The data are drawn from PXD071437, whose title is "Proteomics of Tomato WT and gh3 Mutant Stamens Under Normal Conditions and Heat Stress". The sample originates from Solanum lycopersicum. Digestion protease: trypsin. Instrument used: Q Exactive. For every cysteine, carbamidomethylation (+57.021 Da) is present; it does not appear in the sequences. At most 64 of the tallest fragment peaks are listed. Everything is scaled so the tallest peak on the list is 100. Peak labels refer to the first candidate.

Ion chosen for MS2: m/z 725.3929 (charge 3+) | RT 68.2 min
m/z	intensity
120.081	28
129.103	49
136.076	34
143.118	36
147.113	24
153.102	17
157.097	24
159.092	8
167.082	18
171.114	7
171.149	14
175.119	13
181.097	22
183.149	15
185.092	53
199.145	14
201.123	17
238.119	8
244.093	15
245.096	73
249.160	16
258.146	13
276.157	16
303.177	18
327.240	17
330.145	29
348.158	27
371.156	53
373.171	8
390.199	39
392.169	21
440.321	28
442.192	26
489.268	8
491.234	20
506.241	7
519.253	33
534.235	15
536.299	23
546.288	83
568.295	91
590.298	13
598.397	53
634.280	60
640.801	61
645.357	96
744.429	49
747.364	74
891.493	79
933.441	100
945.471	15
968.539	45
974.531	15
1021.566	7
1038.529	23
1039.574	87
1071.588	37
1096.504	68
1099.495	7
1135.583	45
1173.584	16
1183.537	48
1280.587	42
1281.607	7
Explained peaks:
147.113 y1+
276.157 y2+
390.199 y3+
489.268 y4+
546.288 y5+
645.357 y6+
744.429 y7+
891.493 y8+
1038.529 y9+
1135.583 y10+
568.295 y10++
327.240 b3+
440.321 b4+
598.397 b6+
968.539 b10+
1039.574 b11+
129.103 y1-H2O+
258.146 y2-H2O+
373.171 y3-NH3+
974.531 y9-CH4SO+
1071.588 y10-CH4SO+
536.299 y10-CH4SO++
1021.566 b11-H2O+
371.156 internal-PSAD
442.192 internal-PSADA
491.234 internal-PM[Oxidation]FV
590.298 internal-PM[Oxidation]FVV
120.081 imm(F)
Possible peptides:
#1 KVVISAPSADAPM[Oxidation]FVVGVNEK - 0.90
Modifications: oxidation on M13
Calculated mass: 2173.1453 Da
Share of listed intensity explained: 50%
Backbone bonds with an ion: 14 of 20
From protein: Glyceraldehyde-3-phosphate dehydrogenase, cytosolic (A0A3Q7IB19)
Organism: Solanum lycopersicum